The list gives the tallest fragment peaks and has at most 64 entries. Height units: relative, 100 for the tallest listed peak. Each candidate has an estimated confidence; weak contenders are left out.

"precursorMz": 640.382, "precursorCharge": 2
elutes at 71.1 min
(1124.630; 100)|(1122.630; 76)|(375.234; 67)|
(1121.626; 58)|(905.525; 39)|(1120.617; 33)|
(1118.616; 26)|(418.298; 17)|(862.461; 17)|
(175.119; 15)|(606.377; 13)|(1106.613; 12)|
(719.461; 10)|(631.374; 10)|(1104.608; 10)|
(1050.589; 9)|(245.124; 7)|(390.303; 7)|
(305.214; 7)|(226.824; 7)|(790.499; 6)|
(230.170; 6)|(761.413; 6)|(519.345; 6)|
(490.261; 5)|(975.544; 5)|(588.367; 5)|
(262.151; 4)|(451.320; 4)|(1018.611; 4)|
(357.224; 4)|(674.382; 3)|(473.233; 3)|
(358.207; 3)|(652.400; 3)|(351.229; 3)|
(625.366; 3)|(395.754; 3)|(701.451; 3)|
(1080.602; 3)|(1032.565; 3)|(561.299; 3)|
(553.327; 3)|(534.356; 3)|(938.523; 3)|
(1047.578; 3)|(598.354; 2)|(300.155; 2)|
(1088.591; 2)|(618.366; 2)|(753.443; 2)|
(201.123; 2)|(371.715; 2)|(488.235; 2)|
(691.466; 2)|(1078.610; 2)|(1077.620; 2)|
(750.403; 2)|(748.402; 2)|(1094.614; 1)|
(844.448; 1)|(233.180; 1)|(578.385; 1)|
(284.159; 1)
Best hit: (+304.21)-LTSLADLSR - 99%
Formula: C49[13C]7H99N13[15N]2O18 | Monoisotopic mass: 1278.7468 Da | Bonds covered: 8 of 8 | Precursor neutral mass: 1278.749 Da
Peak assignments: 175.119 (y(1) +R) | 262.151 (y(2) +S) | 375.234 (y(3) +L) | 490.261 (y(4) +D) | 561.299 (y(5) +A) | 674.382 (y(6) +L) | 761.413 (y(7) +S) | 862.461 (y(8) +T) | 418.298 (b(1) +(+304.21)-L) | 519.345 (b(2) +T) | 606.377 (b(3) +S) | 719.461 (b(4) +L) | 790.499 (b(5) +A) | 905.525 (b(6) +D) | 1018.611 (b(7) +L) | 245.124 (y(2)-NH3) | 357.224 (y(3)-H2O) | 358.207 (y(3)-NH3) | 473.233 (y(4)-NH3) | 844.448 (y(8)-H2O) | 588.367 (b(3)-H2O) | 701.451 (b(4)-H2O) | 390.303 (a(1)) | 578.385 (a(3)) | 691.466 (a(4)) | 631.374 (p-H2O++) | 300.155 (int(LAD)) | 305.214 (whole tag)

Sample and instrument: Proteins were cut into peptides with trypsin. Data were collected on Orbitrap Fusion Lumos.